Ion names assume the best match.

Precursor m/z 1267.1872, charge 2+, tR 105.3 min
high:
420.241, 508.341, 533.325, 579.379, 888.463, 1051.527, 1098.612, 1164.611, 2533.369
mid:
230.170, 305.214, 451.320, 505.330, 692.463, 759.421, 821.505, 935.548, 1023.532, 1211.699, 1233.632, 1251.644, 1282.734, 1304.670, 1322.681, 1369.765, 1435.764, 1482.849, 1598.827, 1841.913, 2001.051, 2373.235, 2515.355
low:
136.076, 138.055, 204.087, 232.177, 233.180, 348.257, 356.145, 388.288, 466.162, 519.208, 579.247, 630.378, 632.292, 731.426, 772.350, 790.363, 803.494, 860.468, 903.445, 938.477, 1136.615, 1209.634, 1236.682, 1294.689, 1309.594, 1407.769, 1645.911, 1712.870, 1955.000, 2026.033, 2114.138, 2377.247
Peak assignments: 136.076 = immonium Y, 305.214 = tag ion, 356.145 = internal PEE, 420.241 = b1, 451.320 = y1, 505.330 = a2, 508.341 = y2, 519.208 = internal PEEY, 533.325 = b2, 579.379 = y3, 630.378 = b3, 632.292 = internal PEEYL, 692.463 = y4, 731.426 = a4, 759.421 = b4, 803.494 = y5-H2O, 821.505 = y5, 860.468 = a5, 888.463 = b5, 935.548 = y6, 1023.532 = a6, 1051.527 = b6, 1098.612 = y7, 1136.615 = a7, 1164.611 = b7, 1211.699 = y8, 1233.632 = b8-H2O, 1251.644 = b8, 1282.734 = y9, 1294.689 = a9, 1304.670 = b9-H2O, 1322.681 = b9, 1369.765 = y10, 1407.769 = a10, 1435.764 = b10, 1482.849 = y11, 1598.827 = b11, 1645.911 = y12, 1712.870 = b12, 1841.913 = b13, 1955.000 = b14, 2001.051 = y15, 2026.033 = b15, 2114.138 = y16, 2533.369 = prec
Best match: (+304.21)-DLPEEYLSAIYNEIAGK(+304.21)
Probability correct: 99%
Alternative assignments: none
Mods: a TMTpro tag on the N-terminus and a TMTpro tag on K17 | Molecular formula: C103[13C]14H183N21[15N]4O36 | Calculated mass: 2532.3609 Da | Error: -0.4 ppm | Bond coverage: 16 of 16 | Precursor neutral mass: 2532.360 Da | Order taken from the database: none

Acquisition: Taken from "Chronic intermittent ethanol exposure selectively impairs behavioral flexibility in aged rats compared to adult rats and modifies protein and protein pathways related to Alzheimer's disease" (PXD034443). The sample comes from Rattus norvegicus. The peptides come from proteins digested with trypsin. The instrument was Q Exactive HF.